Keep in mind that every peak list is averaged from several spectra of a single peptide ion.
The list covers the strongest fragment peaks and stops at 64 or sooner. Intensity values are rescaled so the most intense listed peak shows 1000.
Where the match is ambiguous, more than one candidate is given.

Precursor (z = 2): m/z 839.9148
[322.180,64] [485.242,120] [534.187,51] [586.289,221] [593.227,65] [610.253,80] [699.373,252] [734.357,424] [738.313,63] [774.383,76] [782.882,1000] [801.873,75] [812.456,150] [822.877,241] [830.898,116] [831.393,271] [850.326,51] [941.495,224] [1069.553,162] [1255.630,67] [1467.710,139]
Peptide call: NPPDWQEILTYFR (confidence 0.99)
Theoretical neutral mass: 1677.8151 Da; Order taken from the database: P3-D4, F12-R13
What each peak is:
m/z 782.882: y_12^2
m/z 734.357: y_11^2
m/z 831.393: prec-17^2
m/z 699.373: y_5
m/z 941.495: y_7
m/z 586.289: y_4
m/z 1069.553: y_8
m/z 812.456: y_6
m/z 1467.710: y_11
m/z 485.242: y_3
m/z 830.898: prec-18^2
m/z 610.253: b_5
m/z 1255.630: y_9
m/z 593.227: b_5-17
m/z 322.180: y_2
m/z 738.313: b_6
m/z 850.326: b_7-17

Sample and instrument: Material from Zea mays was analysed. The peptide ions were fragmented by CID.